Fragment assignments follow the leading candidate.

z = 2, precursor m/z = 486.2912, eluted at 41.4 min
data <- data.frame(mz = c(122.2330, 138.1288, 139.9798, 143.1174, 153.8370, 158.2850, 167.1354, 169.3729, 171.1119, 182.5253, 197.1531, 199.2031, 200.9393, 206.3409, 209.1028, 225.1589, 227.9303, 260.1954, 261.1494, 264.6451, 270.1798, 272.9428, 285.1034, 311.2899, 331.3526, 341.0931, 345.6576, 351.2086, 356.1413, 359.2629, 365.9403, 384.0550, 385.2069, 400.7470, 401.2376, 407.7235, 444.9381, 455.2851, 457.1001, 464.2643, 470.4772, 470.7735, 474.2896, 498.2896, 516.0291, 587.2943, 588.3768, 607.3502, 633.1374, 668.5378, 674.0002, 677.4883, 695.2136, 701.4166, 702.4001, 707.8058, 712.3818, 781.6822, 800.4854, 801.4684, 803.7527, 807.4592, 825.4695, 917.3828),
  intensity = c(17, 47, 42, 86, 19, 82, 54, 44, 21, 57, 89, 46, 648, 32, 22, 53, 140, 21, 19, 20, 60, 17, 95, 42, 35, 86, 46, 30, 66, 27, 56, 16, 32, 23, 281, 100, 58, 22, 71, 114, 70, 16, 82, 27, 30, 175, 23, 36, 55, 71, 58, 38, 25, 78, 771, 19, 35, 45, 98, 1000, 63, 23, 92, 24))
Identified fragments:
- y2 +LK, 260.20
- y3 +V, 359.26
- y4 +N[+0.9840], 474.29
- y6 +DL, 702.40
- y7 +V, 801.47
- y7²⁺, 401.24
- b2 +GL, 171.11
- b3 +V, 270.18
- b4 +D, 385.21
- b5 +L, 498.29
- b7 +N[+0.9840]V, 712.38
- b8 +L, 825.47
- b8-H2O, 807.46
- a2, 143.12
Peptide call: GLVDLN[+0.9840]VLK [99%]
Elemental formula: C44H78N10O14
Calculated mass: 970.5699 Da
Bonds covered: 7 of 8
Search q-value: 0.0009
Source protein: 27 kDa glycoprotein (Q8T113)

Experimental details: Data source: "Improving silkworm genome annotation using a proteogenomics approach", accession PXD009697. Source organism: Bombyx mori. Digested with trypsin. Mass spectrometer used: LTQ Orbitrap.